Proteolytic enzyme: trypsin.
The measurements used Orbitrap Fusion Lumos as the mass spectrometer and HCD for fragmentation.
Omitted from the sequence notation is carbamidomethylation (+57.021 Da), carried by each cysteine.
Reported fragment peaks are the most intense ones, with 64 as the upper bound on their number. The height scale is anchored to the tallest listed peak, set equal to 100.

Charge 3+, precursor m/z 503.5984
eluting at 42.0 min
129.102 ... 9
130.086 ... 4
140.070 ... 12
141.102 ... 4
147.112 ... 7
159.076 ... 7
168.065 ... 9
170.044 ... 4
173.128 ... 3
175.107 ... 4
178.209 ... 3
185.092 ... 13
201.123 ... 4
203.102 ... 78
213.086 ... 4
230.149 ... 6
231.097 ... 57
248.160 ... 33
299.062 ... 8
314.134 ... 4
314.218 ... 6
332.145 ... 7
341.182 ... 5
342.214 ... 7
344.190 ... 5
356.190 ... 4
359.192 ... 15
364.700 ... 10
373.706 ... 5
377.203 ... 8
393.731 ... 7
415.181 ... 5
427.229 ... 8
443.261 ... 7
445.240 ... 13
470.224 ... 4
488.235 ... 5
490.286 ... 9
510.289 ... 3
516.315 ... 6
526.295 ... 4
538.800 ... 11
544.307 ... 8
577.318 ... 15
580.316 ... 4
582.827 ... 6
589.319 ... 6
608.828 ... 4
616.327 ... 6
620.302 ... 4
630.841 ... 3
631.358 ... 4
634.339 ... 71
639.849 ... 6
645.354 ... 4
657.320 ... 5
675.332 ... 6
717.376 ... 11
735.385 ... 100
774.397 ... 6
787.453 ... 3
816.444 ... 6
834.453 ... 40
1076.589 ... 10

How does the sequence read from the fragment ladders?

The precursor is at m/z 503.5984, its charge is 3+, and its neutral mass is 1507.773 Da.

Starting from water plus a proton (19.018), the y series reads from the C-terminus:
y1 147.112: +128.094 = K
y2 248.160: +101.048 = T
y3 377.203: +129.043 = E
y4 490.286: +113.083 = L/I
y5 577.318: +87.032 = S
y6 634.339: +57.021 = G
y7 735.385: +101.046 = T
y8 834.453: +99.068 = V
y? 1076.589: +242.136 = possibly E + L/I, or K + N
Going from the last y ion to the whole peptide (MH+): 432.19 = an unassigned stretch

b-ion series, N-terminus onward, starting at 1.007 (a proton):
b2 231.097: +230.090 = possibly E + T, or M + V
b3 332.145: +101.048 = T
b? 675.332: +343.187 = an unassigned stretch
b? 774.397: +99.065 = V

The complement of y 1076.589 lies 101.05 from b 332.145: T

Reading, N- to C-terminus: [230.090 Da]TT[242.136 Da]VTGSLETK (unresolved stretches are given as masses). Mass does not tell L from I, so L stands for either.

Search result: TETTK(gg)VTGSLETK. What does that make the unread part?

Gap 230.090 -> TE (230.090)
Gap 242.136 -> K(gg) (242.138)
Calculated mass 1507.773 Da; observed 1507.773 Da.

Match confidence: confident
Peak identities: 129.102 = y1-H2O, 130.086 = y1-NH3, 147.112 = y1, 159.076 = int(TG), 173.128 = int(VT-CO), 201.123 = int(VT), 203.102 = a2, 213.086 = b2-H2O, 230.149 = y2-H2O, 231.097 = b2, 248.160 = y2, 314.134 = b3-H2O, 314.218 = int(K(gg)V-CO), 332.145 = b3, 342.214 = int(K(gg)V), 344.190 = int(TK(gg)), 359.192 = y3-H2O, 377.203 = y3, 415.181 = b4-H2O, 427.229 = int(TTK(gg)-H2O), 443.261 = int(TK(gg)V), 445.240 = int(TTK(gg)), 490.286 = y4, 538.800 = y9²⁺, 544.307 = int(TTK(gg)V), 577.318 = y5, 580.316 = y10-H2O²⁺, 589.319 = y10²⁺, 616.327 = y6-H2O, 630.841 = y11-H2O²⁺, 634.339 = y6, 639.849 = y11²⁺, 657.320 = b5-H2O, 675.332 = b5, 717.376 = y7-H2O, 735.385 = y7, 774.397 = b6, 816.444 = y8-H2O, 834.453 = y8, 1076.589 = y9